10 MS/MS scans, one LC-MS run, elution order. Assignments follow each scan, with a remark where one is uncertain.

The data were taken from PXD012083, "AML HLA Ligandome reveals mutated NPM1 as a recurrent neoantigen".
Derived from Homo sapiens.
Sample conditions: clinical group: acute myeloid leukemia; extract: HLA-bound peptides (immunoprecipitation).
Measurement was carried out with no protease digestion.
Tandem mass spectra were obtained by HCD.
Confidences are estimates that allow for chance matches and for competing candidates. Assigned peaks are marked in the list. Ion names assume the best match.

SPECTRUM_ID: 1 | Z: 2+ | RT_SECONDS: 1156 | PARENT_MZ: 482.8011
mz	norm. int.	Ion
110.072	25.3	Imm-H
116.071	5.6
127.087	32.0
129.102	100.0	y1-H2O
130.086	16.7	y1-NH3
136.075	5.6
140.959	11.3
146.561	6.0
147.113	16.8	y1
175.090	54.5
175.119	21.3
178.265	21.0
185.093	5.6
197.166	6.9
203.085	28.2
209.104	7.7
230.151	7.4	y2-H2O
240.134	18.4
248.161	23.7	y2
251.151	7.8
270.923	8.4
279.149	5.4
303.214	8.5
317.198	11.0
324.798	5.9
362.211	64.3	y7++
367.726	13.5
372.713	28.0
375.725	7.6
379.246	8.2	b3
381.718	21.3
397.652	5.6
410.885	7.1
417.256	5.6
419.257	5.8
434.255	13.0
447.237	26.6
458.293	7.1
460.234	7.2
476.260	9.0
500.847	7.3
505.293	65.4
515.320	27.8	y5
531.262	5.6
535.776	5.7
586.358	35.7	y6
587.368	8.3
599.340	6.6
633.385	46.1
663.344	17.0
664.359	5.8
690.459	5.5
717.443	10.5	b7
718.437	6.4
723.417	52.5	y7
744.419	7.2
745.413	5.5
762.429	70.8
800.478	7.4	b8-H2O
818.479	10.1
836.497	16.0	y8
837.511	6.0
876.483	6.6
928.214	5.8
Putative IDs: {"KIHAGPITK": "firm"}
Modified residues: none | Share of listed intensity explained: 36% | Taxon: Homo sapiens | Observed mass: 963.588 Da

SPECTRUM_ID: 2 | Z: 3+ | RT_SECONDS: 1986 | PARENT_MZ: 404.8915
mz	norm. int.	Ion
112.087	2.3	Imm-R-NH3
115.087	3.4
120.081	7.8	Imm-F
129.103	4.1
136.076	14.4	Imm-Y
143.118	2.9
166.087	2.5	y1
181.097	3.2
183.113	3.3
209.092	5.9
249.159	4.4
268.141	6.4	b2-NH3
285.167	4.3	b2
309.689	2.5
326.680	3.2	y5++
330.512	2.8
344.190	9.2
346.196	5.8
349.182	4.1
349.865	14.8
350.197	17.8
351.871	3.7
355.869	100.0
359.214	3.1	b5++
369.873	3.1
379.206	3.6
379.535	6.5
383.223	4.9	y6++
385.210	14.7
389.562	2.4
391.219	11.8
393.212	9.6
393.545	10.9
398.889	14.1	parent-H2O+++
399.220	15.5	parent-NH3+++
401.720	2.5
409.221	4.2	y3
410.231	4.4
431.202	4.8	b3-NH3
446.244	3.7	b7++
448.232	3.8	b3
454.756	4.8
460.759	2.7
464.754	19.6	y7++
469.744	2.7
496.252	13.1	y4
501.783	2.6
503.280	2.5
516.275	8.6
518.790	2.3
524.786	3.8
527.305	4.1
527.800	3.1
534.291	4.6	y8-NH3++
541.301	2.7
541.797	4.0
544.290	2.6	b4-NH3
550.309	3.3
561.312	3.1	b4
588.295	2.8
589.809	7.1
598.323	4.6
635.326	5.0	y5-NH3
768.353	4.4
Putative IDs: {"QRYLRSSRF": "firm"}
Modified residues: none | Share of listed intensity explained: 31% | Taxon: Homo sapiens | Observed mass: 1211.653 Da

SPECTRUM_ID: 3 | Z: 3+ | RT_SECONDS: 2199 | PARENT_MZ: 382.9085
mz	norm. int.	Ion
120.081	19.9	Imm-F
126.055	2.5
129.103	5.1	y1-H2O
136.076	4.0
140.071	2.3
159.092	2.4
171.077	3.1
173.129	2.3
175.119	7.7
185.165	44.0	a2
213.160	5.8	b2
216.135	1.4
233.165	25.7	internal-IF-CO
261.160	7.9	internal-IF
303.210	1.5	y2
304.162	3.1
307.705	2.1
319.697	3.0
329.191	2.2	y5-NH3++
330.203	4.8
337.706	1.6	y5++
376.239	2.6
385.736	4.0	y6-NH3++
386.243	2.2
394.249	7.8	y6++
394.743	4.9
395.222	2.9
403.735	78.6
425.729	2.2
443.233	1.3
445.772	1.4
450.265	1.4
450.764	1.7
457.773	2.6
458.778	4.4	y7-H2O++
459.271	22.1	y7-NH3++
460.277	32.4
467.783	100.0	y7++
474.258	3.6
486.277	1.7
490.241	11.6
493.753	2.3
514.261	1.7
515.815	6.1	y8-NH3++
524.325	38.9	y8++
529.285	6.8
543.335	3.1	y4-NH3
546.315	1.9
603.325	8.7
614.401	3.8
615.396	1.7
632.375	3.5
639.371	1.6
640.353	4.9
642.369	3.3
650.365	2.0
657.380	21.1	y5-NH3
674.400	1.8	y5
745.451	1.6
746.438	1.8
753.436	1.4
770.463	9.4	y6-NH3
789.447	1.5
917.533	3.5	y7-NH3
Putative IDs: {"VIFINTRRK": "tentative", "VIFLNTRRK": "tentative"}
I/L variants: identical fragment masses.
Observed mass: 1145.704 Da

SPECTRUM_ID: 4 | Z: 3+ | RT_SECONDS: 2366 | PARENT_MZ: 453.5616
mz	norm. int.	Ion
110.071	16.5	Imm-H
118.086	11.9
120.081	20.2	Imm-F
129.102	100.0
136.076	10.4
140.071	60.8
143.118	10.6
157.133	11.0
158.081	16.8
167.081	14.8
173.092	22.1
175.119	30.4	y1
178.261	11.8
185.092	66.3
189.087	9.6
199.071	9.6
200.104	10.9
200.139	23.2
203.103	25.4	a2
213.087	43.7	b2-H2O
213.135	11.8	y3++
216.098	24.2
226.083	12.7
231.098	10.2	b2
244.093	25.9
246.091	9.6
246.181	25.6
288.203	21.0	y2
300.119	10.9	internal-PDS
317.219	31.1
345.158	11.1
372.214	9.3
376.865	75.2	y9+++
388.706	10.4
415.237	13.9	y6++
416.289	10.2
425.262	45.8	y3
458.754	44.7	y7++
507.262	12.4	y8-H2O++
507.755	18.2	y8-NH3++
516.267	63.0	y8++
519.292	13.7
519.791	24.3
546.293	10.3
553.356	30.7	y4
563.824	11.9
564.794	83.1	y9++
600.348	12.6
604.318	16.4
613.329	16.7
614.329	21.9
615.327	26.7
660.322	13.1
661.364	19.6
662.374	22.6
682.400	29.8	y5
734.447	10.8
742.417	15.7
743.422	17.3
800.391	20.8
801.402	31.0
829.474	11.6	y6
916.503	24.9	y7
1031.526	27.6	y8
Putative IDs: {"ETPDSFEKHIR": "firm"}
Modified residues: none | Share of listed intensity explained: 44% | Taxon: Homo sapiens | Observed mass: 1357.663 Da

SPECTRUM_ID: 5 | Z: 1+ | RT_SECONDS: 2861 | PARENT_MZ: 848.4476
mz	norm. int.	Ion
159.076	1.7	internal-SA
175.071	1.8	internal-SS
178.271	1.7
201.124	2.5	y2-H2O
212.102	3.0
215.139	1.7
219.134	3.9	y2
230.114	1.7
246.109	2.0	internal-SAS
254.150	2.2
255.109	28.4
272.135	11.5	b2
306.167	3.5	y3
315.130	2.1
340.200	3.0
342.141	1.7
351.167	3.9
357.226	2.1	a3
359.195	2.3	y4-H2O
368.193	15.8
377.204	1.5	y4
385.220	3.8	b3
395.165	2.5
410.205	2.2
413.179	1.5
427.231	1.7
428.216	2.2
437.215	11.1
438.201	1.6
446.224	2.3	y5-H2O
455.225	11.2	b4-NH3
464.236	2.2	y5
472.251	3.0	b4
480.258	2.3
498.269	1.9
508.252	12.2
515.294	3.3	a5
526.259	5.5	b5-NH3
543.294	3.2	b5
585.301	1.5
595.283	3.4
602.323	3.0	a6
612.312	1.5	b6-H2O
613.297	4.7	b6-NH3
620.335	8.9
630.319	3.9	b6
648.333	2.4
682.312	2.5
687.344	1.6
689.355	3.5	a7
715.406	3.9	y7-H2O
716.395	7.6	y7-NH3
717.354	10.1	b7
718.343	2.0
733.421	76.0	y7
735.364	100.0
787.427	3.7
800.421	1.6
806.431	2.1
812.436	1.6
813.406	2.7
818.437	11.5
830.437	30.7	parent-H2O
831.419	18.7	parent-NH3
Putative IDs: {"DRLSASSL": "firm"}
Modified residues: none | Share of listed intensity explained: 48% | Taxon: Homo sapiens | Observed mass: 847.440 Da

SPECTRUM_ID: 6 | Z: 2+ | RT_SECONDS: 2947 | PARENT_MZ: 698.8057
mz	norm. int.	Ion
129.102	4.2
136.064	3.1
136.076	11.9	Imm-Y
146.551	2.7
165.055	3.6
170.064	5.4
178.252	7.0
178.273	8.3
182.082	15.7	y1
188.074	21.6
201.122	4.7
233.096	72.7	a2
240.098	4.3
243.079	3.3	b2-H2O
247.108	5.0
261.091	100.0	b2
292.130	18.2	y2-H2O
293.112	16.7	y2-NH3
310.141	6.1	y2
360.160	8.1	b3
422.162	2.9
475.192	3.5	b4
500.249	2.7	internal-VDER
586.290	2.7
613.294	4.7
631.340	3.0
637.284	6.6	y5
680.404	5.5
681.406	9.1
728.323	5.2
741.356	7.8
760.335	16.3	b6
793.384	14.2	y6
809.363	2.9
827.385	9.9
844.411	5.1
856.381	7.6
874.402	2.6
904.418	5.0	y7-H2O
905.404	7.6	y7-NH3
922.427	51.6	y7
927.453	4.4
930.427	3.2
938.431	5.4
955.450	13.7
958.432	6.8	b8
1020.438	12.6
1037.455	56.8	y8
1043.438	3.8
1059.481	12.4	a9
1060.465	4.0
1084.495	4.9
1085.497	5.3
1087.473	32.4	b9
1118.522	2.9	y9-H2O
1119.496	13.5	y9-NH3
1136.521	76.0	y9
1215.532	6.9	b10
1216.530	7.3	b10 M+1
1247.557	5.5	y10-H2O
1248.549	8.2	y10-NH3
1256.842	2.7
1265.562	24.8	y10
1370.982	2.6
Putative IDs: {"MEVDERPTEQY": "firm"}
Modified residues: none | Share of listed intensity explained: 75% | Taxon: Homo sapiens | Observed mass: 1395.597 Da

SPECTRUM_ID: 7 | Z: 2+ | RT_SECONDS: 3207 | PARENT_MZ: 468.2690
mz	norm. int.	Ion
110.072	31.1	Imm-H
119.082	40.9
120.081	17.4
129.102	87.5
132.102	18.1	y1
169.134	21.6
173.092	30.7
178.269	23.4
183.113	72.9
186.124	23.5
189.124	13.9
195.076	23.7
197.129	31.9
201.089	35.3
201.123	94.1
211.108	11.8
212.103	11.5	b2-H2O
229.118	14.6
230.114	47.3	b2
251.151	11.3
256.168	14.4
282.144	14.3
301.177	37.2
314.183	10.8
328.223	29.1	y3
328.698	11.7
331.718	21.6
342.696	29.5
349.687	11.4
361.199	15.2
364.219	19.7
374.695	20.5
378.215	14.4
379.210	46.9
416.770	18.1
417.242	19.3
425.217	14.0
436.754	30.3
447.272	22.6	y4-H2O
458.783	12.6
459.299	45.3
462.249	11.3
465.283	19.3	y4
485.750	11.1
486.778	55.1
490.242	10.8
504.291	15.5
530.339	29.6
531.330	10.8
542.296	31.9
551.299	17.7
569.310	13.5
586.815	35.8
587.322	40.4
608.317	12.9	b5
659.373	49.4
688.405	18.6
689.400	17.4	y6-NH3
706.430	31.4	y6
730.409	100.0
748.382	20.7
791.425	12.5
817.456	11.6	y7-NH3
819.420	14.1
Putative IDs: {"TQQLHPVL": "good"}
Modified residues: none | Share of listed intensity explained: 15% | Taxon: Homo sapiens | Observed mass: 934.523 Da

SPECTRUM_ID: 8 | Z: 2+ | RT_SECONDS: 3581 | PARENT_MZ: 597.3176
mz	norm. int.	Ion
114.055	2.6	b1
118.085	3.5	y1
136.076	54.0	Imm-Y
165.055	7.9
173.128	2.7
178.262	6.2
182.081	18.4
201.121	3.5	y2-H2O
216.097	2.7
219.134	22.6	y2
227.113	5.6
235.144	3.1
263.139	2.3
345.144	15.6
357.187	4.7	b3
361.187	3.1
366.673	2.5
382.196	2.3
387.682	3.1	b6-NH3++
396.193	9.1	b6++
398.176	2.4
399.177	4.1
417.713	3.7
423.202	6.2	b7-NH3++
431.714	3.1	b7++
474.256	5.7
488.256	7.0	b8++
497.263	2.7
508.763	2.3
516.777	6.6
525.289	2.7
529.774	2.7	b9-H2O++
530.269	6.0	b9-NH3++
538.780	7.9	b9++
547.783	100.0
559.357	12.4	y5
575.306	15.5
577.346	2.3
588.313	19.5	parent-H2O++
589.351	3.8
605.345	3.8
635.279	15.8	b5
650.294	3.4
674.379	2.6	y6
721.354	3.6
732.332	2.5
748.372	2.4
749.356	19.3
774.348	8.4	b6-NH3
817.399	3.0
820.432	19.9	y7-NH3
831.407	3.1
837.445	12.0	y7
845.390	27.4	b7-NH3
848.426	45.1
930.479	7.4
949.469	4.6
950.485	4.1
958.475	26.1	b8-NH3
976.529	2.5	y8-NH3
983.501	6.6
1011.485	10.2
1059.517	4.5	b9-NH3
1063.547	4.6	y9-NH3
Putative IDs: {"(+42.01)-ASRYDRAITV": "firm"}
Modified residues: acetylation on the N-terminus | Share of listed intensity explained: 46% | Taxon: Homo sapiens | Observed mass: 1192.621 Da

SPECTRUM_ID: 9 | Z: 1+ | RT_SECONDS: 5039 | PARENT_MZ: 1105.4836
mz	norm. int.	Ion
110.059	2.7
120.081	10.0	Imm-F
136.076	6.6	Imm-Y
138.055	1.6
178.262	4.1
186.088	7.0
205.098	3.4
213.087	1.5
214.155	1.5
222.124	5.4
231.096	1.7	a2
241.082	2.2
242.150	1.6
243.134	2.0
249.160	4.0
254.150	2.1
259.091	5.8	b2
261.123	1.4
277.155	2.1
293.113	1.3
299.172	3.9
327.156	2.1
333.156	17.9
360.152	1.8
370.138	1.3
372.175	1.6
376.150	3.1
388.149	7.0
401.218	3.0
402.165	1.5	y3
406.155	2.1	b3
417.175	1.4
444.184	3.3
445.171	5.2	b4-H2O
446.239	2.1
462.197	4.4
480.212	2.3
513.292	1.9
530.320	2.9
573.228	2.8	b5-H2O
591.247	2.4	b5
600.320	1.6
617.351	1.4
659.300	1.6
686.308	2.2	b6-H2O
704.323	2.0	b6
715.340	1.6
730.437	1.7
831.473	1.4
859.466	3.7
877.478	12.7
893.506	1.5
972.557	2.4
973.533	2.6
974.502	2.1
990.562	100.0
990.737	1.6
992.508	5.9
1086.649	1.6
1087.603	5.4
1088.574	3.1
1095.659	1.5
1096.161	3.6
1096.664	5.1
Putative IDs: {"EEFGQLYGY": "good"}
Modified residues: none | Share of listed intensity explained: 14% | Taxon: Homo sapiens | Observed mass: 1104.476 Da

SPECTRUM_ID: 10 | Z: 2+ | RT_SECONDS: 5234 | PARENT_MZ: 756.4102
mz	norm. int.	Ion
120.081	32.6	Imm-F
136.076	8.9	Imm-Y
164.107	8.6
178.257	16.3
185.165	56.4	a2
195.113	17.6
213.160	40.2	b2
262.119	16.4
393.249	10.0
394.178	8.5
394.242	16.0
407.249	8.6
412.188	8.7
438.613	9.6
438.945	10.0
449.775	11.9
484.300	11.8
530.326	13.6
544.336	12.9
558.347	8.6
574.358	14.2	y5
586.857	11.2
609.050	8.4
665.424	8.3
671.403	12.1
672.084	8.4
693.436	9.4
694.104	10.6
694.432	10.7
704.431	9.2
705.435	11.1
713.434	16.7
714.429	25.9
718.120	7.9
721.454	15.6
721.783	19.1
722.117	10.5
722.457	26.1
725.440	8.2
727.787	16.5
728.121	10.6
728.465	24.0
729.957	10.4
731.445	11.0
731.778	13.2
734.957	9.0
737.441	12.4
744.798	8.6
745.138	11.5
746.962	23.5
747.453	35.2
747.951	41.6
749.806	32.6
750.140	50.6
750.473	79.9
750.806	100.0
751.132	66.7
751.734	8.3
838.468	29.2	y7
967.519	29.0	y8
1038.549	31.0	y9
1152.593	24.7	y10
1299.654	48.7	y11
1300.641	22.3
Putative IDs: {"IVFNAETYSNLIK": "firm"}
Modified residues: none | Share of listed intensity explained: 24% | Taxon: Homo sapiens | Observed mass: 1510.806 Da